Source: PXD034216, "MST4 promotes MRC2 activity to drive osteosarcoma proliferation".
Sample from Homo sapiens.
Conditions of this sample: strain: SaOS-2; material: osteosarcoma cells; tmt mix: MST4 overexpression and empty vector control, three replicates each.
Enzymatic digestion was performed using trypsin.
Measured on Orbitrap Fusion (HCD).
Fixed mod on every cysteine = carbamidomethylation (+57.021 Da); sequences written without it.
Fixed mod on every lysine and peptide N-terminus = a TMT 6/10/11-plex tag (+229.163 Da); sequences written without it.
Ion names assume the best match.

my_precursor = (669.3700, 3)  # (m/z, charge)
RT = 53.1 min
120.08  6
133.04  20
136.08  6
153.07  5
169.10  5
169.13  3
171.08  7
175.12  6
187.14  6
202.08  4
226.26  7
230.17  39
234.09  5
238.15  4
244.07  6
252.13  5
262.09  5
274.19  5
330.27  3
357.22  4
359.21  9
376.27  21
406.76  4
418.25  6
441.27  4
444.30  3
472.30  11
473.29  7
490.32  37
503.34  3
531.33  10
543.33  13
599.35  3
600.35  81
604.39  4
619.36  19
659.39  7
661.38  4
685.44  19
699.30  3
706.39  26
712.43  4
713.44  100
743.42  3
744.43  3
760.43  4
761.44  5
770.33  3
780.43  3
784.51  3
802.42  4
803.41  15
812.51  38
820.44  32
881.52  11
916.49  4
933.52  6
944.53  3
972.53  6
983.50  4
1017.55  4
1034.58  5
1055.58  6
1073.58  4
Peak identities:
376.27: y1
490.32: y2
619.36: y3
706.39: y4
820.44: y5
933.52: y6
1034.58: y7
359.21: b1
472.30: b2
543.33: b3
600.35: b4
713.44: b5
812.51: b6
972.53: b7
1073.58: b8
473.29: y2-NH3
802.42: y5-H2O
803.41: y5-NH3
916.49: y6-NH3
1017.55: y7-NH3
1055.58: b8-H2O
444.30: a2
685.44: a5
784.51: a6
202.08: int. NS
234.09: int. CT-CO
244.07: int. CT-H2O
262.09: int. CT
133.04: imm(C(cam))
230.17: tag ion
Top hit: ELAGIVCTLNSENK
Reliability: confident
Other candidates: nothing close
Modified residues: only the fixed ones | Theoretical neutral mass: 2005.0920 Da | Error: -1.9 ppm | Intensity explained: 77% | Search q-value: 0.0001 | Source protein: THUMP domain-containing protein 1 (THUMPD1, Q9NXG2) | Position in protein: 216-229 | Measured neutral mass: 2005.088 Da | Residues whose order the peaks leave open: none